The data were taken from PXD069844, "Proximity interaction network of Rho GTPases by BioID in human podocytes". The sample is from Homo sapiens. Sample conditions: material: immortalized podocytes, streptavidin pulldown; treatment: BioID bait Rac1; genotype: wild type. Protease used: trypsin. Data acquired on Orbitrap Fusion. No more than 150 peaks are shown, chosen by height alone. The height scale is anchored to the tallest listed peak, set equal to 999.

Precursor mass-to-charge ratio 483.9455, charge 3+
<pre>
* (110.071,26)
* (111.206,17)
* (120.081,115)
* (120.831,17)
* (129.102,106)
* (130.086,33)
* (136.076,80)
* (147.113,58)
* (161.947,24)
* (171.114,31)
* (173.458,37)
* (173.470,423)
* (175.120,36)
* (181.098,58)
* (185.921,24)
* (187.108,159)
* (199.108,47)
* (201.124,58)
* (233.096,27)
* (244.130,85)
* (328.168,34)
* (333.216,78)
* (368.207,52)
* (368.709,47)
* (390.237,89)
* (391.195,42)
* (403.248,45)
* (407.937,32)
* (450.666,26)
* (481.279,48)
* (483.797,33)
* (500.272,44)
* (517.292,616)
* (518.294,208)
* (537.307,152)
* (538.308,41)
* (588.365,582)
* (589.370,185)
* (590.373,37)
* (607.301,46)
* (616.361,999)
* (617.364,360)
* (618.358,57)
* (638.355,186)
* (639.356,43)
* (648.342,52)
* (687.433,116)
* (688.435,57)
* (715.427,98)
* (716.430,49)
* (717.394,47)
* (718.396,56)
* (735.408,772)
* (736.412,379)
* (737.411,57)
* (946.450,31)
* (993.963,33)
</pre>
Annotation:
147.113: y1
333.216: y2
390.237: y3
537.307: y4
638.355: y5
735.408: y6
368.207: y6²⁺
403.248: b3
517.292: b4
616.361: b5
715.427: b6
129.102: y1-H2O
130.086: y1-NH3
187.108: y3-NH3²⁺
717.394: y6-H2O
588.365: a5
687.433: a6
171.114: internal PT-CO
181.098: internal PT-H2O
199.108: internal PT
244.130: internal GK[Carboxymethyl]
120.081: imm F
368.709: y6²⁺ isotope
518.294: b4 isotope
538.308: y4 isotope
589.370: a5 isotope
590.373: a5 2nd isotope
617.364: b5 isotope
639.356: y5 isotope
688.435: a6 isotope
716.430: b6 isotope
736.412: y6 isotope
737.411: y6 2nd isotope
Proposed sequence: RFVNVVPTFGK[Carboxymethyl]K, leaning